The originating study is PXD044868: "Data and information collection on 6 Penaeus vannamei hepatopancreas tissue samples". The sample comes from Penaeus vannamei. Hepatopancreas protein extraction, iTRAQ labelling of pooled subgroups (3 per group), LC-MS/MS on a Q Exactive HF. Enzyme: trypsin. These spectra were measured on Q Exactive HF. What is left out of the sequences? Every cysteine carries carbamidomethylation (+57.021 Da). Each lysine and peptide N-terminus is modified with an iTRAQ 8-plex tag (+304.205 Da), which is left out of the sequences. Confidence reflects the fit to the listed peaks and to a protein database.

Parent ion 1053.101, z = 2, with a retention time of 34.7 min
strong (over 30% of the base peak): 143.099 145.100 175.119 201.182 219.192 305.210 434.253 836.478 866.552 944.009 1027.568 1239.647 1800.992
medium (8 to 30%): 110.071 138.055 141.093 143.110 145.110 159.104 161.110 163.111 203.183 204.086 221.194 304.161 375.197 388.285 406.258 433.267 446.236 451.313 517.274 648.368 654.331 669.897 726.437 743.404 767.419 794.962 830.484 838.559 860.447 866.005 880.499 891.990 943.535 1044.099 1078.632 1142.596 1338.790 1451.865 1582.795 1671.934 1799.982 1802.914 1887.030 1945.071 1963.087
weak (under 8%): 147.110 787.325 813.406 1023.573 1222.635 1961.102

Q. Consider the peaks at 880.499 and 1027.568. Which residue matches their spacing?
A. Here the gap is 147.069, a match for phenylalanine (F) with its residue mass of 147.068.

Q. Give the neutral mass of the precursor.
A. 2104.187 Da = 2 × (m/z − 1.00728).

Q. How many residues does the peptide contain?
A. Residues: 13.

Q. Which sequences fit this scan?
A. EKPDFIIHAAAER
Reliability: near certain, 99%

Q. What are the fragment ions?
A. 110.07 = Imm-H | 175.12 = y1 | 304.16 = y2 | 305.21 = whole tag | 375.20 = y3 | 406.26 = a1 | 434.25 = b1 | 446.24 = y4 | 517.27 = y5 | 654.33 = y6 | 669.90 = b6++ | 726.44 = b7++ | 767.42 = y7 | 794.96 = b8++ | 830.48 = b9++ | 836.48 = y12++ | 838.56 = a2 | 866.01 = b10++ | 866.55 = b2 | 880.50 = y8 | 1027.57 = y9 | 1044.10 = parent-H2O++ | 1078.63 = b4 | 1142.60 = y10 | 1222.64 = y11-NH3 | 1239.65 = y11 | 1338.79 = b6 | 1451.87 = b7 | 1671.93 = y12

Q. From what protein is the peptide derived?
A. Methionine adenosyltransferase 2 subunit beta (C7M84_019727, A0A3R7QBB5), residues 57 to 69.

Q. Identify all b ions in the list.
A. b1, b2, b4, b6, b7, b8, b9 and b10.

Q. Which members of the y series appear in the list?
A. y1, y2, y3, y4, y5, y6, y7, y8, y9, y10, y11 and y12.

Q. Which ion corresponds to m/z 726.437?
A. m/z 726.437 corresponds to b7++, i.e. the first 7 residues (EKPDFII), charge 2+.